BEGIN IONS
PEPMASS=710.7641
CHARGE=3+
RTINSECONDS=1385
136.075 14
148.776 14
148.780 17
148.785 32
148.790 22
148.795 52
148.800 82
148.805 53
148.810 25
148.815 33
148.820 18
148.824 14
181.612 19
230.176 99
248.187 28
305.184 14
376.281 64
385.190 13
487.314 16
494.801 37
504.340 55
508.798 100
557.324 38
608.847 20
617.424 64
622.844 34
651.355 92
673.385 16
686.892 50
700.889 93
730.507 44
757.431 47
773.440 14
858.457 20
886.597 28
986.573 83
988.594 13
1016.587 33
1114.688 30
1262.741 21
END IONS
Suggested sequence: (+229.16)-NK(+229.16)EGEPMGVIIQK(+229.16) 99%
Calculated mass: 2129.2487 Da
Precursor mass error: +10.2 ppm
Bonds covered: 8 of 12
Organism: Escherichia coli
Precursor neutral mass: 2129.270 Da
Order not shown by the fragments: N1-E5
Fragment assignments: {"y1": 376.28, "y2-17": 487.31, "y2": 504.34, "b5^2": 508.80, "b6^2": 557.32, "y3": 617.42, "b7^2": 622.84, "b8^2": 651.36, "b9^2": 700.89, "y4": 730.51, "b10^2": 757.43, "y6": 886.60, "a5": 988.59, "b5": 1016.59, "y8": 1114.69}

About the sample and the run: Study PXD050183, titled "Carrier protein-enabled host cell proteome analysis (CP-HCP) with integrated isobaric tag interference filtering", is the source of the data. The specimen is from Escherichia coli. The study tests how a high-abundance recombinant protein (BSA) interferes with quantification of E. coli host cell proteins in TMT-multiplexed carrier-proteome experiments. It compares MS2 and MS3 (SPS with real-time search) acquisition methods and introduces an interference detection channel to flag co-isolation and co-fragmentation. Experimental condition: strain: DH5-alpha; material: cell lysate digest; medium: LB broth. Enzyme: trypsin. Instrument = Orbitrap Fusion; fragmentation = HCD.